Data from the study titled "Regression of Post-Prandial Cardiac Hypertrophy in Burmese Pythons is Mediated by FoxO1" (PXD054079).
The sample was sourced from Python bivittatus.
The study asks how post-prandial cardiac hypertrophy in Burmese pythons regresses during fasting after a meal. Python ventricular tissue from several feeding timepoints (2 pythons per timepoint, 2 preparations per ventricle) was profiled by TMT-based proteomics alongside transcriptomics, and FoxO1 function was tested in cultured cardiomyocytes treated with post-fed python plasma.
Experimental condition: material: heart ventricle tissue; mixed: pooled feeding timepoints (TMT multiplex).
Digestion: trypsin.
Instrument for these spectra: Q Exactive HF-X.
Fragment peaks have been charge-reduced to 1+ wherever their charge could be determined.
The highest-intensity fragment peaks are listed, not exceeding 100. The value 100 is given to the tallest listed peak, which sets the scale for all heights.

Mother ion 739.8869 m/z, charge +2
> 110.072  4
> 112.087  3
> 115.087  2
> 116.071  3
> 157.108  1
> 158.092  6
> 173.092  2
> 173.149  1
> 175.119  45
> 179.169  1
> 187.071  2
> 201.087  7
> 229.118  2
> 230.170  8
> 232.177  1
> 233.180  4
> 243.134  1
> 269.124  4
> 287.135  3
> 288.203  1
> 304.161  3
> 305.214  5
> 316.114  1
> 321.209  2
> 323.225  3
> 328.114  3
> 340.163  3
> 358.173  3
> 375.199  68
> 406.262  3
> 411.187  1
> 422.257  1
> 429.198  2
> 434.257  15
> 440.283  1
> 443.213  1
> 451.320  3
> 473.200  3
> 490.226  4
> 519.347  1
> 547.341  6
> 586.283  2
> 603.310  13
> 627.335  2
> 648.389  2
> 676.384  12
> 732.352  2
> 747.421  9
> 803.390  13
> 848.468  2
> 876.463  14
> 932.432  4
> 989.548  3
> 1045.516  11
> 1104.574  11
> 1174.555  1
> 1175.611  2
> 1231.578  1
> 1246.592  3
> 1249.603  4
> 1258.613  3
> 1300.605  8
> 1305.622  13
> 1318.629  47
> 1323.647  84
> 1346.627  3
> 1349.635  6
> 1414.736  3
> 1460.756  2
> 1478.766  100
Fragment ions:
| m/z | ion |
|---|---|
| 175.119 | y1 |
| 304.161 | y2 |
| 375.199 | y3 |
| 490.226 | y4 |
| 603.310 | y5 |
| 732.352 | y6 |
| 803.390 | y7 |
| 932.432 | y8 |
| 1045.516 | y9 |
| 434.257 | b1 |
| 547.341 | b2 |
| 676.384 | b3 |
| 747.421 | b4 |
| 876.463 | b5 |
| 989.548 | b6 |
| 1104.574 | b7 |
| 1175.611 | b8 |
| 157.108 | y1-H2O |
| 158.092 | y1-NH3 |
| 287.135 | y2-NH3 |
| 358.173 | y3-NH3 |
| 473.200 | y4-NH3 |
| 586.283 | y5-NH3 |
| 406.262 | a1 |
| 519.347 | a2 |
| 648.389 | a3 |
| 848.468 | a5 |
| 1478.766 | parent |
| 173.092 | internal-EA-CO |
| 187.071 | internal-DA |
| 201.087 | internal-EA |
| 229.118 | internal-LD |
| 243.134 | internal-LE |
| 316.114 | internal-DAE |
| 429.198 | internal-AELD |
| 443.213 | internal-LEAE |
| 112.087 | Imm-R-NH3 |
| 305.214 | cleaved tag |
Shortlist:
1. (tmtpro)-ELEAELDAER (0.99)
Molecular formula: C56[13C]7H104N14[15N]2O24; Error: +0.5 ppm; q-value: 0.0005; Neutral mass: 1477.759 Da